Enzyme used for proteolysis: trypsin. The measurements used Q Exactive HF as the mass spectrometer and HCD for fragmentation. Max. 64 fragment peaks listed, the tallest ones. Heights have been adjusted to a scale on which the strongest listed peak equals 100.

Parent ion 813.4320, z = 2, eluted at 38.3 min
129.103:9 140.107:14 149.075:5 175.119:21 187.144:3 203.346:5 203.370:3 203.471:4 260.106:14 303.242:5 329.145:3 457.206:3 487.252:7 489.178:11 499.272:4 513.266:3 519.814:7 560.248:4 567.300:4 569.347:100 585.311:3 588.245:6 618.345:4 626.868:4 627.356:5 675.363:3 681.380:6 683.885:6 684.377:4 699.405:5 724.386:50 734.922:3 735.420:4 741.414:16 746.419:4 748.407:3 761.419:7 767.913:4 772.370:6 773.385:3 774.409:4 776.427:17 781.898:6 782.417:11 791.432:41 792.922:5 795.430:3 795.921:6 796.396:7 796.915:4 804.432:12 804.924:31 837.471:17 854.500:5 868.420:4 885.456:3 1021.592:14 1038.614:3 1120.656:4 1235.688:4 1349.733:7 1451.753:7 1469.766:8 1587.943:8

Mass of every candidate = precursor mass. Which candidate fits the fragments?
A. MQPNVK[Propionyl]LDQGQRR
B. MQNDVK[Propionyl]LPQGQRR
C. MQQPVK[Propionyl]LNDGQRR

Answer B: MQNDVK[Propionyl]LPQGQRR.

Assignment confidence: high, 90%
Peak identities: 175.12 y1, 260.11 b2, 329.15 internal NDV, 457.21 internal QNDV, 489.18 b4, 499.27 y4-NH3, 513.27 internal NDVK[Propionyl], 519.81 y8++, 560.25 a5, 567.30 internal PQGQR, 569.35 y9++, 588.25 b5, 618.35 y10-NH3++, 626.87 y10++, 675.36 y11-NH3++, 683.89 y11++, 724.39 y6-NH3, 741.41 y6, 772.37 b6, 804.43 precursor-H2O++, 804.92 precursor-NH3++, 837.47 y7-NH3, 854.50 y7, 868.42 b7-NH3, 885.46 b7, 1021.59 y8-NH3, 1038.61 y8, 1120.66 y9-NH3, 1235.69 y10-NH3, 1349.73 y11-NH3, 1451.75 b12